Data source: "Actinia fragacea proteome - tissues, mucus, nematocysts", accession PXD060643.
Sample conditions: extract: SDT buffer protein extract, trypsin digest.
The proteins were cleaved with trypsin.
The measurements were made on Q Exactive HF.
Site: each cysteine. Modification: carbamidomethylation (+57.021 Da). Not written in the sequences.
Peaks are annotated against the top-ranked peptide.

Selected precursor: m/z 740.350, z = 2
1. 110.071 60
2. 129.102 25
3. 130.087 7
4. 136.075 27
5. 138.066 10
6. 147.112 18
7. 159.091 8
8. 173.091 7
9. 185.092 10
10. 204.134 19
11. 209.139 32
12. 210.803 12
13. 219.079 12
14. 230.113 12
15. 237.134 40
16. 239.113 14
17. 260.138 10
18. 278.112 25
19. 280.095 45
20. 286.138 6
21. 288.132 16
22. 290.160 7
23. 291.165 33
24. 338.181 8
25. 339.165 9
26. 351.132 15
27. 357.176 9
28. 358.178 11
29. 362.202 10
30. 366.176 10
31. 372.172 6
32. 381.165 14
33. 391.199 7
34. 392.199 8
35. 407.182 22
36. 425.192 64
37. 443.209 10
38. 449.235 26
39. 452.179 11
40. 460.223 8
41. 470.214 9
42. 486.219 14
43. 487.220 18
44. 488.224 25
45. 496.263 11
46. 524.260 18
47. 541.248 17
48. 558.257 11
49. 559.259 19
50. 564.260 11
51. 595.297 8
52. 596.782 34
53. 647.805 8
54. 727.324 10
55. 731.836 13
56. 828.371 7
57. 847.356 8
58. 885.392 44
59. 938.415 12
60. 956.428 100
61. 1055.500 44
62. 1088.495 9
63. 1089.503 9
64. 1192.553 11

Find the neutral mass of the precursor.
With 1.00728 as the proton mass, (m/z − 1.00728) × 2 = 1478.685 Da.

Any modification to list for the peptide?
No modification to report.

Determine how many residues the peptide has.
Its length is 14 residues.

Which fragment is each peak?
147.112 y1, 204.134 y2, 291.165 y3, 362.202 y4, 449.235 y5, 564.260 y6, 727.324 y7, 828.371 y8, 885.392 y9, 956.428 y10, 1055.500 y11, 1192.553 y12, 596.782 y12^2, 288.132 b2, 425.192 b3, 524.260 b4, 595.297 b5, 129.102 y1-H2O, 130.087 y1-NH3, 938.415 y10-H2O, 407.182 b3-H2O, 260.138 a2, 496.263 a4, 731.836 prec-NH3^2, 209.139 HV-CO internal, 230.113 AGT internal, 237.134 HV internal, 239.113 TH internal, 338.181 THV internal, 110.071 immonium H, 136.075 immonium Y, 159.091 immonium W

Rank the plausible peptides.
  WTHVAGTYDSASGK, probability 99%

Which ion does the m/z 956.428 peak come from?
The signal at m/z 956.428 is annotated y10: the last 10 residues (AGTYDSASGK), charge 1+.

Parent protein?
Uncharacterized protein LOC116289442 (LOC116289442, A0A6P8H761, Actinia tenebrosa), residues 174 to 187.